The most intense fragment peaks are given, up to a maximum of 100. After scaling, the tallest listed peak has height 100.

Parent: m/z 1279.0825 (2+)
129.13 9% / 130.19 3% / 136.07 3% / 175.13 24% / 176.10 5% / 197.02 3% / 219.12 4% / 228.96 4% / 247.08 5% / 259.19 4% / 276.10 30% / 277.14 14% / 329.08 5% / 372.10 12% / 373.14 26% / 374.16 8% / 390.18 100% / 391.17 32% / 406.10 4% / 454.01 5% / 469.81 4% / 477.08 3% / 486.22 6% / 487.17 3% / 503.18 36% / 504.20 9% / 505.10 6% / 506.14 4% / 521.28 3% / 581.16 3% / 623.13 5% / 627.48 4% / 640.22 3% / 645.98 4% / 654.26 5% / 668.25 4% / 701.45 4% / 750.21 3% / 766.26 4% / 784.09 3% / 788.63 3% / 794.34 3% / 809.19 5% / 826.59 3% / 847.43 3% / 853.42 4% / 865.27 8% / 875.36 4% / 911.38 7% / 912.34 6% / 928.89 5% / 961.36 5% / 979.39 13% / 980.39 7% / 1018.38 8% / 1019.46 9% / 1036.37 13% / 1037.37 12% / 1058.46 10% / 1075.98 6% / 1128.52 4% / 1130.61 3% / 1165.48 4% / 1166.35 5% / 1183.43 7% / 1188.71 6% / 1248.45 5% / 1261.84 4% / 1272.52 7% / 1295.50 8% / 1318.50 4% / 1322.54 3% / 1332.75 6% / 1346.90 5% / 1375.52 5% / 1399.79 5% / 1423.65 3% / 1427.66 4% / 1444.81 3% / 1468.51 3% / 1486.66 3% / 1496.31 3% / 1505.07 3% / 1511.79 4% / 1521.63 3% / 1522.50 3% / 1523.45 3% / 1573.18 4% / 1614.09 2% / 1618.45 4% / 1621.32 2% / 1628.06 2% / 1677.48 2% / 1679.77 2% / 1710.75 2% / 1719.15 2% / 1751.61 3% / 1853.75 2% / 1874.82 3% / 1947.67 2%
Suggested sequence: VFEEYKDFSTQFGPVEC[+47.9847]LNTR
Confidence in the match: strong, 90%
Modifications: trioxidation on C17; Monoisotopic mass: 2556.1479 Da; Precursor mass error: +1.0 ppm; Protein match: Pyruvate carboxylase (LOC108715122, A0A1L8GCZ4); Protein's organism: Xenopus laevis
Labelled peaks: y(1) = 175.13; y(2) = 276.10; y(3) = 390.18; y(4) = 503.18; y(5) = 654.26; y(8) = 979.39; y(9) = 1036.37; y(10) = 1183.43; b(2) = 247.08; b(5) = 668.25; b(7) = 911.38; b(8) = 1058.46; b(12) = 1521.63; y(3)-H2O = 372.10; y(3)-NH3 = 373.14; y(4)-NH3 = 486.22; y(6)-NH3 = 766.26; y(7)-NH3 = 865.27; y(8)-H2O = 961.36; y(9)-H2O = 1018.38; y(10)-H2O = 1165.48; b(9)-NH3 = 1128.52; a(2) = 219.12; a(4) = 477.08; a(5) = 640.22; y(9)-NH3 or b(17)-NH3²⁺ = 1019.46; imm(Y) = 136.07; y(3)-NH3+i = 374.16; y(3)+i = 391.17; y(4)+i = 504.20; y(8)+i = 980.39; b(12)+i = 1522.50

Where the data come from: organism=Xenopus laevis. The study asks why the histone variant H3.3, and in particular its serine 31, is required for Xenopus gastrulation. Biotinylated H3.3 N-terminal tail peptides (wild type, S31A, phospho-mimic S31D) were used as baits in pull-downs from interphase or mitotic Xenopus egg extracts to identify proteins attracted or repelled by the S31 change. The sample: material: egg extract; extract: biotinylated H3.3 N-terminal tail peptide pull-down, streptavidin beads. The peptides result from digestion with trypsin. Acquired on Orbitrap Fusion with HCD. MS2 resolution: low (0.5 m/z tolerance).